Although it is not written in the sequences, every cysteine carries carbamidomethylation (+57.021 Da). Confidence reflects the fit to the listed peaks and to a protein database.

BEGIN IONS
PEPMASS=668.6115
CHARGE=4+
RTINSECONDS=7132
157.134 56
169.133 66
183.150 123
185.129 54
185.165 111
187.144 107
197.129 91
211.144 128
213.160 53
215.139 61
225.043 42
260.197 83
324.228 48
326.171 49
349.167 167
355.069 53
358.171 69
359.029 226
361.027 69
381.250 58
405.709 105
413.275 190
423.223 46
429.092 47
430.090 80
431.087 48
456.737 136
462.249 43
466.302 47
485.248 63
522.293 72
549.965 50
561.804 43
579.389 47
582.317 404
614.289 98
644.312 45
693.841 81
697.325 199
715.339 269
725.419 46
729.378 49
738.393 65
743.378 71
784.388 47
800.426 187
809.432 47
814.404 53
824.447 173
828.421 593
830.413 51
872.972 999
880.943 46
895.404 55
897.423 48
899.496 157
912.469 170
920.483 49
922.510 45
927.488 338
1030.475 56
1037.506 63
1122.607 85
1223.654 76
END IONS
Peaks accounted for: 169.133 = internal VP-28; 185.165 = internal LV-28; 187.144 = internal TL-28; 197.129 = internal VP; 213.160 = internal LV; 215.139 = internal TL; 260.197 = y2; 326.171 = internal PVE; 349.167 = b6-18^2; 358.171 = b6^2; 405.709 = b7-18^2; 423.223 = internal PPVE; 485.248 = b4; 522.293 = internal PPVEV; 549.965 = y14^3; 582.317 = y15^3; 614.289 = b5; 697.325 = b6-18; 715.339 = b6; 800.426 = a7; 824.447 = y14^2; 828.421 = b7; 872.972 = y15^2; 899.496 = a8; 912.469 = b16-18^2; 922.510 = y16^2; 927.488 = b8; 1223.654 = y10
Best candidate: RAEQETLVPPVEVYETDKEVVIK 0.90
Theoretical neutral mass: 2670.4116 Da | Precursor mass error: +2.0 ppm | Share of listed intensity explained: 66% | Backbone bonds with an ion: 8 of 22 | From protein: Small heat shock protein (Class I) (hspC, O67316) | Protein's organism: Aquifex aeolicus | Observed mass: 2670.417 Da

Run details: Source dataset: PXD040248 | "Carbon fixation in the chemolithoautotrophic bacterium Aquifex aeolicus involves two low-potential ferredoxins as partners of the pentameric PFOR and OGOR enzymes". Sample source (organism): Aquifex aeolicus. Experimental condition: strain: VF5; material: cells; medium: SME mineral medium with thiosulfate under H2/CO2; time: late exponential phase; extract: total protein extract (5% SDS), S-Trap digestion. Protease: trypsin. Tandem mass spectra were obtained on Q Exactive by means of HCD fragmentation.